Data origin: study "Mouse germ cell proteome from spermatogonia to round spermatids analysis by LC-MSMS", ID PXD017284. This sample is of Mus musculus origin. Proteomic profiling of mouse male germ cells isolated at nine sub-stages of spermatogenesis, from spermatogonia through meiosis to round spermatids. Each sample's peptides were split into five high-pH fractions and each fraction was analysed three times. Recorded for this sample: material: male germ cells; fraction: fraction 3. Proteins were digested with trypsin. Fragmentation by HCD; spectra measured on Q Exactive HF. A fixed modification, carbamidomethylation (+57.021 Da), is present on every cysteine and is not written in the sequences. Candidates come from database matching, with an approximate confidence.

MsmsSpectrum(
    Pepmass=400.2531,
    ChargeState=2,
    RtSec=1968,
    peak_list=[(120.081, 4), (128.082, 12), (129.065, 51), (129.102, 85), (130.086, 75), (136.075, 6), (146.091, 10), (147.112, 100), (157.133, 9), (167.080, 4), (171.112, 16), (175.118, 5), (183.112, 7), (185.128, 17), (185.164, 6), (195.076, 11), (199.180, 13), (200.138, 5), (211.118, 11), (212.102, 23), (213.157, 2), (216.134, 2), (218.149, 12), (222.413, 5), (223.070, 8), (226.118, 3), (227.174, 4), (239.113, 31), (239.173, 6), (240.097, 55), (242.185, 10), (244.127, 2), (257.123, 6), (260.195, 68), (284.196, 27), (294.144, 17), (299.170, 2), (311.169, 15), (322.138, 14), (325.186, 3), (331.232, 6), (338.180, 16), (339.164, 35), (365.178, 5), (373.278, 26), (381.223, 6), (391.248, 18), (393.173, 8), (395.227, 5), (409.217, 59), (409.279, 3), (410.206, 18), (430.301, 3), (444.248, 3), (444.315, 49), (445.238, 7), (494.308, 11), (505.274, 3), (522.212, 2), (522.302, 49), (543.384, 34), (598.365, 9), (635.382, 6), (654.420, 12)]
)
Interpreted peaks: {"147.112": "y(1)", "260.195": "y(2)", "373.278": "y(3)", "444.315": "y(4)", "543.384": "y(5)", "257.123": "b(2)", "129.102": "y(1)-H2O", "130.086": "y(1)-NH3", "242.185": "y(2)-H2O", "654.420": "y(6)-NH3", "239.113": "b(2)-H2O", "240.097": "b(2)-NH3", "338.180": "b(3)-H2O", "339.164": "b(3)-NH3", "409.217": "b(4)-H2O", "522.302": "b(5)-H2O", "635.382": "b(6)-H2O", "391.248": "prec-H2O++", "157.133": "internal AL-CO", "171.112": "internal VA", "185.128": "internal AL", "199.180": "internal LL-CO", "227.174": "internal LL", "284.196": "internal VAL", "299.170": "internal QVA"}
Candidate: QQVALLK - 99%
Calculated mass: 798.4963 Da
Precursor mass error: -5.9 ppm
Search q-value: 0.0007
Source protein: Aminoacyl tRNA synthase complex-interacting multifunctional protein 1 (Aimp1, P31230)
Position in protein: 27-33
Taxon: Mus musculus
Measured neutral mass: 798.492 Da
Order not fixed by the main ion series: none